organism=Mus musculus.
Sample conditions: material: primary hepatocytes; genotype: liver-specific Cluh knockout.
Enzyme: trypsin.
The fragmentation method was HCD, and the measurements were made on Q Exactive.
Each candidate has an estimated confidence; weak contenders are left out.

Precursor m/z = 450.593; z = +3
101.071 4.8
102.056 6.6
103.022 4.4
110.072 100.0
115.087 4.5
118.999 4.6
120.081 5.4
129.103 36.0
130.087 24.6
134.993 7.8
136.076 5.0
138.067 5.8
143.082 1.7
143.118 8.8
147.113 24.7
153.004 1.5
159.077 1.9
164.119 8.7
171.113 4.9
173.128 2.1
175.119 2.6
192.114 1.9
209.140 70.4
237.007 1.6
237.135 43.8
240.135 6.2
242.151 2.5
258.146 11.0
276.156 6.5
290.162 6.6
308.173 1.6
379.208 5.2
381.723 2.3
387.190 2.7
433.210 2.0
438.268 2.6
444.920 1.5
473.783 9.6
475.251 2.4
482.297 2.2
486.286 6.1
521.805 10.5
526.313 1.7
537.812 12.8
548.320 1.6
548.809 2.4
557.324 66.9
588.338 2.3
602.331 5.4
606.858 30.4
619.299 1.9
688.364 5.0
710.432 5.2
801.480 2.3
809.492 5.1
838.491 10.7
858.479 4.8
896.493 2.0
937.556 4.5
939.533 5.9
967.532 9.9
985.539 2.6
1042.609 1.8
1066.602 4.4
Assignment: HVAAINRLAQEK
Match confidence: 99%
Explained intensity: 81%
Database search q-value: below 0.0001
Source protein: Urocanate hydratase (Uroc1, Q8VC12)
Precursor neutral mass: 1348.757 Da
Order not shown by the fragments: N6-R7
Explained peaks:
ion	m/z
immonium Q	101.071
immonium E	102.056
immonium H	110.072
internal AA-28	115.087
y1-18	129.103
y1-17	130.087
internal AA	143.082
internal VA-28	143.118
y1	147.113
internal VA	171.113
a2	209.140
b2	237.135
internal VAA	242.151
y2-18	258.146
y2	276.156
b3-18	290.162
b3	308.173
b4	379.208
b7(2+)	381.723
y3-17	387.190
b8(2+)	438.268
prec-17(3+)	444.920
b9(2+)	473.783
y4	475.251
y8(2+)	486.286
y9(2+)	521.805
b10(2+)	537.812
y10-18(2+)	548.320
y10-17(2+)	548.809
y10(2+)	557.324
y5	588.338
b11(2+)	602.331
y11(2+)	606.858
y7	858.479
y9	1042.609